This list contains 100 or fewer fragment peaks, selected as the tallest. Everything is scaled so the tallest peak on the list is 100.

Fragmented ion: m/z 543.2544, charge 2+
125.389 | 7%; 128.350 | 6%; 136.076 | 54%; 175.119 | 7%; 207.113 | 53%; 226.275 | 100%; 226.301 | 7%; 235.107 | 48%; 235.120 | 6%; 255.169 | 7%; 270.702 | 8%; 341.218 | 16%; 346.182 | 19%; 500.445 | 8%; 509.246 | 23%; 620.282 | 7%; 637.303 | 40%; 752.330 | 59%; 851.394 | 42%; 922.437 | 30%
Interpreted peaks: imm(Y) (136.076), y(1) (175.119), a(2) (207.113), b(2) (235.107), y(4) (346.182), y(5) (509.246), y(6)-NH3 (620.282), y(6) (637.303), y(7) (752.330), y(8) (851.394), y(9) (922.437)
Peptide: YAVDQYGGGR [0.99]
Precursor mass error: +0.4 ppm; Backbone bonds with an ion: 7 of 9; Protein match: 1,4-alpha-glucan branching enzyme (CHLRE_08g373450v5, A0A2K3DHJ2); Residues: 543-552; Residues the ladder does not order: none

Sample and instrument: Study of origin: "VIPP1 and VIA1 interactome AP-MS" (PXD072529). Organisms in this study: Synechocystis sp. PCC 6803 and Chlamydomonas reinhardtii. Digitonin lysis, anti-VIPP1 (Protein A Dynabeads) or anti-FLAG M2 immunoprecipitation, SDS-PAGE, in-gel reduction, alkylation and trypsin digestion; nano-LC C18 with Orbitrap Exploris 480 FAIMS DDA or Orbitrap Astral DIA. Experimental condition: extract: co-immunoprecipitation eluate, in-gel trypsin digest. The digest was prepared with trypsin. Fragmentation was done with HCD.